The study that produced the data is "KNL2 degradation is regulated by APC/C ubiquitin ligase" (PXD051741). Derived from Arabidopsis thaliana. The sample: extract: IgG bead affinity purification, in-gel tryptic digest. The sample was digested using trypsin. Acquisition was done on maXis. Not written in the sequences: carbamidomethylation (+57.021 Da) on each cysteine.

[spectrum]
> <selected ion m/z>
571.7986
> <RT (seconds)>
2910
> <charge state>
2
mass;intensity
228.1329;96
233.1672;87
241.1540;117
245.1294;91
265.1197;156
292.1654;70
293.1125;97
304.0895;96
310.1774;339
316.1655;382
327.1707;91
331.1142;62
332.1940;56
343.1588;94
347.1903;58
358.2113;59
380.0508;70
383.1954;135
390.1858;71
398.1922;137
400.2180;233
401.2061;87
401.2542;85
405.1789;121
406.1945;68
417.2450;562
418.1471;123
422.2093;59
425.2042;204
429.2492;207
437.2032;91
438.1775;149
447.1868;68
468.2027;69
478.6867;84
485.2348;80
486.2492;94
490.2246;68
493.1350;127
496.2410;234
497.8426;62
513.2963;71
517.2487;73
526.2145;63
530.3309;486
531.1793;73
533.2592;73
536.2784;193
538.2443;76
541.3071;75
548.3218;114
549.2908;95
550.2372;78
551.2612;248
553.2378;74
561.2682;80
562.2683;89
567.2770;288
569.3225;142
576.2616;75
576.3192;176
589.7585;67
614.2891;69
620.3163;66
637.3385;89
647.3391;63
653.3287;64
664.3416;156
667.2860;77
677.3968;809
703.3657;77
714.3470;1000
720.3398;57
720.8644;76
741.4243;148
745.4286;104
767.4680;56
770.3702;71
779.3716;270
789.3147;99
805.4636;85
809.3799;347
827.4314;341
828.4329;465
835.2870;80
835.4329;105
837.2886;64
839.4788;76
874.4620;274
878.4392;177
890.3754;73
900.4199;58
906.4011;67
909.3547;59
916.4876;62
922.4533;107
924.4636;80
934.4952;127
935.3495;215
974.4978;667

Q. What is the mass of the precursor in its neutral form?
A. In daltons, 1141.583, from (m/z − 1.00728) × 2.

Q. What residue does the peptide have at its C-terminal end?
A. It is lysine (K).

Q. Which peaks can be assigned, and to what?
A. y2-H2O 292.1654, y2 310.1774, b3 316.1655, int. PFI 358.2113, a4 401.2542, int. FAAD 405.1789, y3 425.2042, b4 429.2492, y4 496.2410, y9 2+ 536.2784, a5 548.3218, y5 567.2770, b5 576.3192, y6 714.3470, y7 827.4314, y8 974.4978

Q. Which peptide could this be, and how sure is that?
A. APFIFAADYK (99%)

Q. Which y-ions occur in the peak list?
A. y2, y3, y4, y5, y6, y7, y8 and y9.

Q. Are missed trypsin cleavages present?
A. No missed cleavages.

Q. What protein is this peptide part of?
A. Beta-adaptin-like protein A (BETAA-AD, Q9LDK9), residues 333 to 342 (shared; other genes: 4).

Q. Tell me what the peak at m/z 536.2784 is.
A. m/z 536.2784 represents y9 2+, namely the last 9 residues (PFIFAADYK), charge 2+.